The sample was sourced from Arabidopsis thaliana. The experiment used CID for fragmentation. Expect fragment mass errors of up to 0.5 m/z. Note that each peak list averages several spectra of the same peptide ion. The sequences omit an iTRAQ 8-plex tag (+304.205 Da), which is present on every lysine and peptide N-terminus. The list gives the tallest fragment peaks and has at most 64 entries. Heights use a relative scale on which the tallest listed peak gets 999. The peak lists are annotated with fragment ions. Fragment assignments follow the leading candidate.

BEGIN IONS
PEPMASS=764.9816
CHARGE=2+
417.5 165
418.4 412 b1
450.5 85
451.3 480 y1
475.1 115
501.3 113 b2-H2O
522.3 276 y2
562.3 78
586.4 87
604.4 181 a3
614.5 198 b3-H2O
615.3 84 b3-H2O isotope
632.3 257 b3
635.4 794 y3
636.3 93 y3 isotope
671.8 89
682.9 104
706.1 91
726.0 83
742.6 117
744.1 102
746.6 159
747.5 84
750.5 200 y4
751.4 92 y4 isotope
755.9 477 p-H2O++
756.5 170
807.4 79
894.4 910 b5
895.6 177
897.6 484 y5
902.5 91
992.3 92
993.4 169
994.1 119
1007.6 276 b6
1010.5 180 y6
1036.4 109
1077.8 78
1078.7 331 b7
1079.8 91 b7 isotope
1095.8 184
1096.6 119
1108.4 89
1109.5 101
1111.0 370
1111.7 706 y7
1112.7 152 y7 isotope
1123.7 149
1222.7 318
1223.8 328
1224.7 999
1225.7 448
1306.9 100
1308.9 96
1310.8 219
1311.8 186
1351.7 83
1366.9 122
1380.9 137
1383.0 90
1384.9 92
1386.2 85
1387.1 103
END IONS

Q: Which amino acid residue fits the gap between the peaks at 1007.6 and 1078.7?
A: Between the peaks lies a gap of 71.1, matching alanine (A), for which the residue mass is 71.0.

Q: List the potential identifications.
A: LTIFDIAK
Certainty: confident, 99%
Competing matches: n/a

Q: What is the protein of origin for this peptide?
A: Pyrophosphate--fructose 6-phosphate 1-phosphotransferase subunit alpha 1 (PFP-ALPHA1, Q9SYP2), residues 296 to 303.

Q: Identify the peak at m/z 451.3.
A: Ion: y1. m/z: 451.3. Corresponds to the last residue (K), charge 1+.

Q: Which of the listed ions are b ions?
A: b1, b3, b5, b6 and b7.